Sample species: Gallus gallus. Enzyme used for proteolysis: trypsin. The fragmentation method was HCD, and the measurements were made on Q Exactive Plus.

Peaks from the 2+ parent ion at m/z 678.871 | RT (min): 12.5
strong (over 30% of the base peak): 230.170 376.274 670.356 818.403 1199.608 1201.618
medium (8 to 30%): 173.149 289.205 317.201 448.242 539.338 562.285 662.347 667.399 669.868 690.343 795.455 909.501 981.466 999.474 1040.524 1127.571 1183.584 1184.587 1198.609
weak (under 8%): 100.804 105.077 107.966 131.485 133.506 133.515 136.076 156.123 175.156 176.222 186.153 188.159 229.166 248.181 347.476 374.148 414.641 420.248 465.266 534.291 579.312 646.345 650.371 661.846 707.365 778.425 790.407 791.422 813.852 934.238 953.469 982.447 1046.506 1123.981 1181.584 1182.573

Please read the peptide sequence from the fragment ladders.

The neutral mass calculated from the precursor m/z 678.871 and charge 2+ is 1355.727 Da.

Take water plus a proton (19.018) as the start and read the y series from the C-terminus:
y1 376.274: +357.256 = K(+229.16)
y2 539.338: +163.064 = Y
y3 667.399: +128.061 = Q
y4 795.455: +128.056 = Q
y5 909.501: +114.046 = N
Intact peptide (MH+) less the final y ion: 447.23 = maybe A + M(+15.99), or M + S, after taking off the terminal +229.16; order not shown

b series from the N-terminal end, starting value H+ (1.007):
b1 317.201: +316.194 = S with the terminal +229.16
b2 448.242: +131.041 = M
b3 562.285: +114.043 = N
b4 690.343: +128.058 = Q
b5 818.403: +128.060 = Q
b6 981.466: +163.063 = Y
Difference between MH+ less water and the last b ion: 357.26 = K(+229.16)

The spectrum matches (tmt)-SMNQQYK(tmt), whose calculated mass is 1355.727 Da.

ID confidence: very high
Peak annotations:
376.274,y(1)
539.338,y(2)
667.399,y(3)
795.455,y(4)
909.501,y(5)
317.201,b(1)
448.242,b(2)
562.285,b(3)
690.343,b(4)
818.403,b(5)
981.466,b(6)
650.371,y(3)-17
778.425,y(4)-17
289.205,a(1)
420.248,a(2)
534.291,a(3)
662.347,a(4)
790.407,a(5)
953.469,a(6)
669.868,precursor-18^2
670.356,precursor-17^2
374.148,int(MNQ)
136.076,imm. Y
230.170,intact tag